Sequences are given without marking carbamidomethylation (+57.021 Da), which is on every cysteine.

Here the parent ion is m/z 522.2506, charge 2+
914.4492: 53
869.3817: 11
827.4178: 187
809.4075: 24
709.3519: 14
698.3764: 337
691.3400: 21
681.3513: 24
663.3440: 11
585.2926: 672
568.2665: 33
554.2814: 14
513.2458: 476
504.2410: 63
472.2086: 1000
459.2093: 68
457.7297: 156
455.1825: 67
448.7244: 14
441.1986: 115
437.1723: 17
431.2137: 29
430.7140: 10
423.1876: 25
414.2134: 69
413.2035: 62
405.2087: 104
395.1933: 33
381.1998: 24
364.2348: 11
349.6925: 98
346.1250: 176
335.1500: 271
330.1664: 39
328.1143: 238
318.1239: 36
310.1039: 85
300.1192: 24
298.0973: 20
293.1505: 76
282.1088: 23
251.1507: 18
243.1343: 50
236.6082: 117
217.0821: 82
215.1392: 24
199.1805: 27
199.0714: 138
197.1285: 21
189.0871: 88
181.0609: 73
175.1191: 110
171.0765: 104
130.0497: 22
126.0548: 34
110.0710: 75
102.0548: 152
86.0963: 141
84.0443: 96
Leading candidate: ESELIHCR
Chance of being right: 0.99
Modifications: only the fixed ones
Elemental formula: C42H70N14O15S
Calculated mass: 1042.4866 Da
Precursor error: +0.1 ppm
Peak assignments: {"472.2086": "y3", "585.2926": "y4", "513.2458": "precursor-H2O++", "698.3764": "y5", "335.1500": "y2", "328.1143": "b3-H2O", "827.4178": "y6", "346.1250": "b3", "457.7297": "y7++", "102.0548": "a1", "86.0963": "imm. L/I", "199.0714": "b2-H2O", "441.1986": "b4-H2O", "175.1191": "y1", "405.2087": "y6-H2O++", "349.6925": "y5++", "84.0443": "imm. E-H2O", "189.0871": "a2", "217.0821": "b2", "293.1505": "y4++", "110.0710": "imm. H", "414.2134": "y6++", "459.2093": "b4", "455.1825": "y3-NH3", "914.4492": "y7", "243.1343": "internal EL", "330.1664": "internal SEL", "568.2665": "y4-NH3", "431.2137": "a4", "681.3513": "y5-NH3", "809.4075": "y6-H2O", "215.1392": "internal EL-CO", "691.3400": "b6-H2O", "298.0973": "internal HC", "251.1507": "internal IH", "448.7244": "y7-H2O++", "554.2814": "b5-H2O", "709.3519": "b6", "869.3817": "b7", "364.2348": "internal LIH"}

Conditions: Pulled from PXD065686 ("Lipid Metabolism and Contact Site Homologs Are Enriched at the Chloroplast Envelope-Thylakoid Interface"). The specimen is from Lathyrus oleraceus. Sample details: material: chloroplast membrane fraction; extract: sucrose gradient membrane fraction, in-gel tryptic digest. Digested with trypsin. Recorded on Orbitrap Eclipse.